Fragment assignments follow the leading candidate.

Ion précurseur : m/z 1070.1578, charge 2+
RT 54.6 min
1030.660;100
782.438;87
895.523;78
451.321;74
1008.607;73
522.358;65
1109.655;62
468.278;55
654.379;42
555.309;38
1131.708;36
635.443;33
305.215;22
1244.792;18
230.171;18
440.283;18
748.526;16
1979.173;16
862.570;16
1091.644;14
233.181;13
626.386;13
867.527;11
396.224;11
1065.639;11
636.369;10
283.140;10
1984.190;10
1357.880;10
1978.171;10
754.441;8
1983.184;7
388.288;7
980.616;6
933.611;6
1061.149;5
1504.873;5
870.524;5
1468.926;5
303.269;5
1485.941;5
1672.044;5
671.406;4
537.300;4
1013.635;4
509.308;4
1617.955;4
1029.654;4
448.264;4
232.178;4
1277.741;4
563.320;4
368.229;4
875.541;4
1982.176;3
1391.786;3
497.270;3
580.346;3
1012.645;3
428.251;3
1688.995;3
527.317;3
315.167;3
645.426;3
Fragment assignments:
1030.660,y7
782.438,b4
895.523,b5
451.321,y1
1008.607,b6
522.358,y2
1109.655,b7
468.278,b1
654.379,b3
555.309,b2
1131.708,y8
635.443,y3
305.215,intact tag
1244.792,y9
440.283,a1
748.526,y4
862.570,y5
1091.644,b7-H2O
626.386,a3
867.527,a5
396.224,internal-PANL
636.369,b3-H2O
283.140,internal-PAN
1357.880,y10
754.441,a4
980.616,a6
933.611,y6
1061.149,p-H2O^2+
1504.873,b11
1485.941,y11
1672.044,y13
537.300,b2-H2O
1013.635,y7-NH3
509.308,internal-PANLL
1617.955,b12
1277.741,b9
1391.786,b10
580.346,internal-PANLLA
428.251,internal-SVQL
1688.995,b13
527.317,a2
315.167,internal-SVQ
ID: [TMTpro]-YSVQLLTPANLLAK[TMTpro] (99%)
Molecular formula: C87[13C]14H169N19[15N]4O26 | Calculated mass: 2138.2960 Da | Error: +2.3 ppm | Intensity explained: 87% | Bond coverage: 13 of 13 | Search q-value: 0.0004 | Source protein: RuvB-like 1 (RUVBL1, Q9Y265) | Protein positions: 405-418 | Species: Homo sapiens | Observed mass: 2138.301 Da

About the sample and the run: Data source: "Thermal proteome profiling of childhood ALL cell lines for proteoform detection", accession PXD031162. The sample derives from Homo sapiens. Enzyme used for proteolysis: trypsin. Acquisition details: instrument Q Exactive HF, fragmentation HCD.